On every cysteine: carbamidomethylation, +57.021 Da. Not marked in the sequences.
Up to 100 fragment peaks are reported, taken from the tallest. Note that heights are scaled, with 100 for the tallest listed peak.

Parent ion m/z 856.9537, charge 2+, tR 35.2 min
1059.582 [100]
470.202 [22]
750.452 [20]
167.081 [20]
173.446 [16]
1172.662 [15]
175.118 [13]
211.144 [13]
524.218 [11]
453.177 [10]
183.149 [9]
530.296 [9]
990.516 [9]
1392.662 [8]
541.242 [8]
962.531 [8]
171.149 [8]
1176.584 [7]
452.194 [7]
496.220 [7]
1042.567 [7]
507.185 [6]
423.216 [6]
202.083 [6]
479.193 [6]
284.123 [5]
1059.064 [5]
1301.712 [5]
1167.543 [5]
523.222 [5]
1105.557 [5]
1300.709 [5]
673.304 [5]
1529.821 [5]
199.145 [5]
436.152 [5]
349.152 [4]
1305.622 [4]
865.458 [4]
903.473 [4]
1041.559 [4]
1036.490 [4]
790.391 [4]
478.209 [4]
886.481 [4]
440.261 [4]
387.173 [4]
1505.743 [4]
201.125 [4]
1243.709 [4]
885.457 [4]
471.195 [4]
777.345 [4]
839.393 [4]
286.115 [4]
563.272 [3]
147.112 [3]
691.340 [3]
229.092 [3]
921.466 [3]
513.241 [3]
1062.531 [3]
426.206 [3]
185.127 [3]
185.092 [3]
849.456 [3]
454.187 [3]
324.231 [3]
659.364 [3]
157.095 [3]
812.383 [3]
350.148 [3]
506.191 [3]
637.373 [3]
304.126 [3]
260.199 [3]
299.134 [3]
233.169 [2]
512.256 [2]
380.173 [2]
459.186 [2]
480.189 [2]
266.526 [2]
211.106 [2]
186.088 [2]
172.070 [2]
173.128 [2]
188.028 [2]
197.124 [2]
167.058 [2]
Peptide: (ac)-AANNGALPPDLSYIVR [0.80]; something else [0.20]
Neutral mass: 1711.893 Da
What each peak is: 157.095 = a2, 167.081 = b2-H2O, 172.070 = int(NG), 173.128 = int(LS-CO), 175.118 = y1, 183.149 = int(LP-CO), 185.092 = b2, 185.127 = int(AL), 186.088 = int(AN), 201.125 = int(LS), 211.144 = int(LP), 229.092 = int(NN), 286.115 = int(NNG), 299.134 = b3, 452.194 = b5-H2O, 453.177 = b5-NH3, 470.202 = b5, 513.241 = a6, 523.222 = b6-H2O, 524.218 = b6-NH3, 530.296 = y9 2+, 541.242 = b6, 637.373 = y5, 750.452 = y6, 962.531 = y8, 1041.559 = y9-H2O, 1042.567 = y9-NH3, 1059.582 = y9, 1172.662 = y10, 1243.709 = y11, 1300.709 = y12, 1301.712 = y12 M+1

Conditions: Sample from Mus musculus. Sample details: material: cerebral cortex; treatment: naive (no nerve injury); fraction: 5. Peptides were generated by digestion with trypsin. Data were collected with HCD fragmentation on Orbitrap Fusion.